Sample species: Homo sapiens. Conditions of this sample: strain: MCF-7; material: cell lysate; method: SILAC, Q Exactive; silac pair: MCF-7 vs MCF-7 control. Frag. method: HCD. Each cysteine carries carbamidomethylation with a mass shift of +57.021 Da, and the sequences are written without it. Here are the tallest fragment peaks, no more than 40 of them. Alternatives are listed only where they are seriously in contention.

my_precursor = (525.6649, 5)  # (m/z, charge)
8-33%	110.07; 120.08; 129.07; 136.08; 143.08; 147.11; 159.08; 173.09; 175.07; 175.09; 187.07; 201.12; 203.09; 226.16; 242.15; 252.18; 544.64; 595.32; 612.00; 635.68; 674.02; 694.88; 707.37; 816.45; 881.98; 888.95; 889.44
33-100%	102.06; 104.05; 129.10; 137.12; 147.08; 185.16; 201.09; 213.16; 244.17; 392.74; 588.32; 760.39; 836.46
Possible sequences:
  SSMAEVDAAMAARPHSIDGRVVEPK [probable]
Molecular formula: C109H182N34O37S2; Calculated mass: 2623.2847 Da; Mass error: +1.3 ppm; Bonds covered: 9 of 24; Protein match: Heterogeneous nuclear ribonucleoproteins A2/B1 (HNRNPA2B1, P22626); Protein positions: 70-94; Order not fixed by the main ion series: M3-V6, A11-D18, G19-E23
Fragment ions: 102.06 (Imm-E), 104.05 (Imm-M), 110.07 (Imm-H), 129.10 (y1-H2O), 143.08 (internal AA), 147.08 (a2), 147.11 (y1), 159.08 (internal DA-CO), 173.09 (internal AE-CO), 175.07 (b2), 175.09 (internal MA-CO), 187.07 (internal DA), 201.09 (internal AE), 201.12 (internal SI), 203.09 (internal MA), 226.16 (y2-H2O), 244.17 (y2), 392.74 (y7^2), 544.64 (y15^3), 588.32 (y16^3), 612.00 (y17^3), 635.68 (y18^3), 674.02 (y19^3), 816.45 (y15^2), 881.98 (y16^2)